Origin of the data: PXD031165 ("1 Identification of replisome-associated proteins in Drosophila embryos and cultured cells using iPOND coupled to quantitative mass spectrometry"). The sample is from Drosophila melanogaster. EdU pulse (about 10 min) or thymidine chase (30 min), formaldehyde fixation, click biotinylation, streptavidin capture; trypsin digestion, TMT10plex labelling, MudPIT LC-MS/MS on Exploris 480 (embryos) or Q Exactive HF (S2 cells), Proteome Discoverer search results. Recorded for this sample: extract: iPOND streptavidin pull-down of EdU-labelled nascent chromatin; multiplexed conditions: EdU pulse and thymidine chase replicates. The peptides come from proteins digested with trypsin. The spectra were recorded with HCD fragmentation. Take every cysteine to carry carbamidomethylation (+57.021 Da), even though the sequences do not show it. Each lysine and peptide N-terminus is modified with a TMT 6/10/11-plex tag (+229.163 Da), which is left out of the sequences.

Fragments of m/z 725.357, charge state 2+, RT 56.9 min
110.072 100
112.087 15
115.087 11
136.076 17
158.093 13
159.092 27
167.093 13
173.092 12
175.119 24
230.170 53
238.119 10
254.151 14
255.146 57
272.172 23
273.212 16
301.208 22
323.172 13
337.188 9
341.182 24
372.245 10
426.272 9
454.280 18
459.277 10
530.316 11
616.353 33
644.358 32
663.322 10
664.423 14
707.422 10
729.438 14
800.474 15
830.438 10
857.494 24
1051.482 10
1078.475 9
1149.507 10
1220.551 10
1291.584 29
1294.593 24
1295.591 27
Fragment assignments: 175.119 y1 | 1078.475 y10 | 1149.507 y11 | 301.208 b1 | 372.245 b2 | 459.277 b3 | 530.316 b4 | 644.358 b5 | 830.438 b6 | 158.093 y1-NH3 | 273.212 a1 | 112.087 immonium R-NH3 | 136.076 immonium Y | 159.092 immonium W | 230.170 intact tag
Candidate sequences:
1) AASANWYGGD(-h2o)AR, probability 85%
Elemental formula: C61[13C]4H93N18[15N]O19 | Calculated mass: 1448.7000 Da | Explained intensity: 34% | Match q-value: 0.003 | From protein: AT02348p (UQCR-C2, Q9VV75) | Residues: 237-248 | Protein's organism: Drosophila melanogaster